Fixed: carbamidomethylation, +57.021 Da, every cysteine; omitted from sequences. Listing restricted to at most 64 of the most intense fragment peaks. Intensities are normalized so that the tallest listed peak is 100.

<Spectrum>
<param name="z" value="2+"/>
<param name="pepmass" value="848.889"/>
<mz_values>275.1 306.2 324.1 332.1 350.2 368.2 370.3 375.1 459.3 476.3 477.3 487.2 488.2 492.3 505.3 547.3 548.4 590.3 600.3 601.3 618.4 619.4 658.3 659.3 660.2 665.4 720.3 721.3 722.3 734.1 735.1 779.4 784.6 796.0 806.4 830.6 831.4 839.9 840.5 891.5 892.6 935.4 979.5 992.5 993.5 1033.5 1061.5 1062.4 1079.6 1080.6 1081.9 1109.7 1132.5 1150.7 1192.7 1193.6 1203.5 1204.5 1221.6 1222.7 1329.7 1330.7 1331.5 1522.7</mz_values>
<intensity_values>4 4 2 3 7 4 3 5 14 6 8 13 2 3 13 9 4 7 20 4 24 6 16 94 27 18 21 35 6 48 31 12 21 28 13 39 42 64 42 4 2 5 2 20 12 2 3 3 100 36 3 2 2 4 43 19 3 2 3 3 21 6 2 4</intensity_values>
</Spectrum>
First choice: ETHHISGECVATAER
Est. probability: 0.99
Close rivals: none found
Mods: only the fixed ones; From protein: Argininosuccinate lyase (ARG4, P04076); Residues: 388-402; Species: Saccharomyces cerevisiae; Precursor neutral mass: 1695.763 Da; Order not shown by the fragments: C9-V10, A13-E14
Fragment assignments: 1079.6 -> y10, 839.9 -> p-H2O²⁺, 734.1 -> y13²⁺, 1192.7 -> y11, 1080.6 -> y10+i, 618.4 -> b5, 784.6 -> y14²⁺, 1329.7 -> y12, 992.5 -> y9, 600.3 -> b5-H2O, 1193.6 -> y11+i, 665.4 -> y12²⁺, 459.3 -> y4-NH3 or y8-H2O²⁺, 806.4 -> y7, 505.3 -> b4, 487.2 -> b4-H2O, 993.5 -> y9+i, 547.3 -> y5, 477.3 -> a4, 350.2 -> b3-H2O, 619.4 -> b5+i, 1330.7 -> y12+i, 476.3 -> y4, 935.4 -> y8, 375.1 -> y3, 548.4 -> y5+i, 368.2 -> b3, 1150.7 -> b10, 891.5 -> b8, 1522.7 -> b14, 1061.5 -> y10-H2O, 1221.6 -> b11, 1203.5 -> b11-H2O, 1062.4 -> y10-H2O+i, 1204.5 -> b11-H2O+i, 892.6 -> b8+i, 488.2 -> b4-H2O+i, 1132.5 -> b10-H2O, 1033.5 -> b9-H2O

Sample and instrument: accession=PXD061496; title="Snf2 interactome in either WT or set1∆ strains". The sample under study is from Saccharomyces cerevisiae. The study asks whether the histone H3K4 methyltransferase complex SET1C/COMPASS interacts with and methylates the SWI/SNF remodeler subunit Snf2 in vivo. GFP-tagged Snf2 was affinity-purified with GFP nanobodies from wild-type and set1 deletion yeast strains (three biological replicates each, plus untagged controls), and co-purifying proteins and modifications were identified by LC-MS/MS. Recorded for this sample: material: Snf2-GFP affinity purification; extract: GFP nanobody pull-down, in-gel trypsin digest. Cleaved with trypsin. The measurements were made on Orbitrap Fusion. Fragment masses are of low resolution, good to about 0.5 m/z.